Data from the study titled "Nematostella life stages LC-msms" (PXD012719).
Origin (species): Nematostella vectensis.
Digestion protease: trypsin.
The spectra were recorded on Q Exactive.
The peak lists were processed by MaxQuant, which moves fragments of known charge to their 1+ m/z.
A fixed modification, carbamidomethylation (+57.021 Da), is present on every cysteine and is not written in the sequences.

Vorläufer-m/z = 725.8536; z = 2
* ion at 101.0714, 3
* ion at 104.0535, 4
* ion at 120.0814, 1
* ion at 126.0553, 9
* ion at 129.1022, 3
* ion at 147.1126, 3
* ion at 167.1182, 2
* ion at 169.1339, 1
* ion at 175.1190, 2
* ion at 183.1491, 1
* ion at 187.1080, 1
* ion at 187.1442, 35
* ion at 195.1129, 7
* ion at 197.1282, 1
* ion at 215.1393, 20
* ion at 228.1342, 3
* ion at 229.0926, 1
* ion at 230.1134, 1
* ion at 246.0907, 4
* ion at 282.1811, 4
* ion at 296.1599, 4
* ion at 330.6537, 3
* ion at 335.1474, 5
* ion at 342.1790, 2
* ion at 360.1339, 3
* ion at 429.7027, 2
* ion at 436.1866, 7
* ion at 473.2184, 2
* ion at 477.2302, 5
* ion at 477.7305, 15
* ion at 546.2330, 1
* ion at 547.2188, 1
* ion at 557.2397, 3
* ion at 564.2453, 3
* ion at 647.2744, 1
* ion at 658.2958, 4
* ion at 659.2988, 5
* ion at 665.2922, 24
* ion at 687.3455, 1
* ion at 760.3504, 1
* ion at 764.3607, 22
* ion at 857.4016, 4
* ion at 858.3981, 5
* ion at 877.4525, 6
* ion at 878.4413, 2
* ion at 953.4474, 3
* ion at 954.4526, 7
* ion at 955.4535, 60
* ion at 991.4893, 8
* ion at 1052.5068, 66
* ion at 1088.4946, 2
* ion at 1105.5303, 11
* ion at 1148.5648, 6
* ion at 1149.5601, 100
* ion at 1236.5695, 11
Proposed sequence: TLMNNLVTQCEK
Estimated probability: 99%
Mods: only the fixed ones | Elemental formula: C59H103N17O21S2 | Mass error: -2.0 ppm | Backbone bonds with an ion: 9 of 11 | Organism: Nematostella vectensis | Precursor neutral mass: 1449.693 Da
Annotated peaks:
- 147.1126: y1
- 436.1866: y3
- 564.2453: y4
- 665.2922: y5
- 764.3607: y6
- 877.4525: y7
- 991.4893: y8
- 1105.5303: y9
- 1236.5695: y10
- 215.1393: b2
- 687.3455: b6
- 129.1022: y1-H2O
- 546.2330: y4-H2O
- 547.2188: y4-NH3
- 1088.4946: y9-NH3
- 197.1282: b2-H2O
- 557.2397: b5-NH3
- 187.1442: a2
- 342.1790: int(NNL)
- 360.1339: int(MNN)
- 473.2184: int(LMNN)
- 101.0714: imm Q
- 104.0535: imm M